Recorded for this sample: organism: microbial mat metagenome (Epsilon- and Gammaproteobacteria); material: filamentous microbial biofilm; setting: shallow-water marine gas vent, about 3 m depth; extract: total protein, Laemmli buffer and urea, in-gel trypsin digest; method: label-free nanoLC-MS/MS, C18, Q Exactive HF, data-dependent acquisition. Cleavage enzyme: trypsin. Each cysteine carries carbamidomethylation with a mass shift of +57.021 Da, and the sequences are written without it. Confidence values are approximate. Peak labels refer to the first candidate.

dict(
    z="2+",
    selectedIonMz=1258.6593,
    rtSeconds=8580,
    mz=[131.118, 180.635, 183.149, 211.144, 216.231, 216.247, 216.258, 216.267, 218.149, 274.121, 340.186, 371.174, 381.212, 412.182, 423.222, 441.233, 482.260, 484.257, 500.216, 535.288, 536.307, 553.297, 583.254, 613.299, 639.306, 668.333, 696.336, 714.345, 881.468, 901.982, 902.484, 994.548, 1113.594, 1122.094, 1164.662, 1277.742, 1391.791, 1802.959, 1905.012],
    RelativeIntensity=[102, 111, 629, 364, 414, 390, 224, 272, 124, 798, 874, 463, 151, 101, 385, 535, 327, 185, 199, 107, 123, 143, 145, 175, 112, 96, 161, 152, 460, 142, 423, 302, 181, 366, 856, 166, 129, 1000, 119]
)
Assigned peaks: 218.15 -> y2, 381.21 -> y3, 482.26 -> y4, 553.30 -> y5, 881.47 -> y8, 994.55 -> y9, 1164.66 -> y11, 1277.74 -> y12, 1391.79 -> y13, 1802.96 -> y17, 901.98 -> y17++, 1122.09 -> y21++, 274.12 -> b2, 371.17 -> b3, 484.26 -> b4, 613.30 -> b5, 714.35 -> b6, 535.29 -> y5-H2O, 696.34 -> b6-H2O, 183.15 -> internal PI-CO, 211.14 -> internal PI, 340.19 -> internal PIE, 412.18 -> internal PEGQ, 441.23 -> internal PIET, 500.22 -> internal CPIE, 639.31 -> internal PEGQNI
Sequence: ICPIETPEGQNIGLINTLATYAK 0.99
Modified residues: only the fixed ones
Chemical formula: C111H182N28O36S
Mass error: +1.9 ppm
Explained intensity: 75%
Backbone bonds with an ion: 14 of 22
Neutral mass: 2515.304 Da
Order taken from the database: I1-C2, P7-Q10, G13-L14, N16-L18, A22-K23